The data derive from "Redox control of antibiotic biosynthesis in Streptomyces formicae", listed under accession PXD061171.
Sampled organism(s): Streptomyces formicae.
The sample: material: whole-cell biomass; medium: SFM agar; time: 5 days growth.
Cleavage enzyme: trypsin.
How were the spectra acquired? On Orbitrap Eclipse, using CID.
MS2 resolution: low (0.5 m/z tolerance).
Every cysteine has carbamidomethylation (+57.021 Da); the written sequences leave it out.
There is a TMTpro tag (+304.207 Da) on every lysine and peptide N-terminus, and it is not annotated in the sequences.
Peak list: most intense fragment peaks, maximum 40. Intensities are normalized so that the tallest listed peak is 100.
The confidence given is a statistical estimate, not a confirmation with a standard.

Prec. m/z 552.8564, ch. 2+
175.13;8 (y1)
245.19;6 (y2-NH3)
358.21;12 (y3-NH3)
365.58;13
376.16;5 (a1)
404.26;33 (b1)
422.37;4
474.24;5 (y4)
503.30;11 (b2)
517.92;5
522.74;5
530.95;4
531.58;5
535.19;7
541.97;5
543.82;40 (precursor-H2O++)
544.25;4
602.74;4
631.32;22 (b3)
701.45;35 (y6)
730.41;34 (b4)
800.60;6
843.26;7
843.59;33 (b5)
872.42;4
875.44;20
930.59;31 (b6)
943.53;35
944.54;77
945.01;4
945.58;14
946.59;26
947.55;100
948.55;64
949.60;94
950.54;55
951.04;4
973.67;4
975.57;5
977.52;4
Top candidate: VVQVLSR
Confidence: secure
Alternative assignments: nothing close
Chemical formula: C43[13C]7H90N12[15N]2O13; Calculated monoisotopic mass: 1103.6987 Da; Explained intensity: 32%; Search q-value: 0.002; From protein: Chaperone protein ClpB (clpB, A0A291QCB4); Protein positions: 191-197; Species: Streptomyces formicae; Measured neutral mass: 1103.698 Da; Order not fixed by the main ion series: none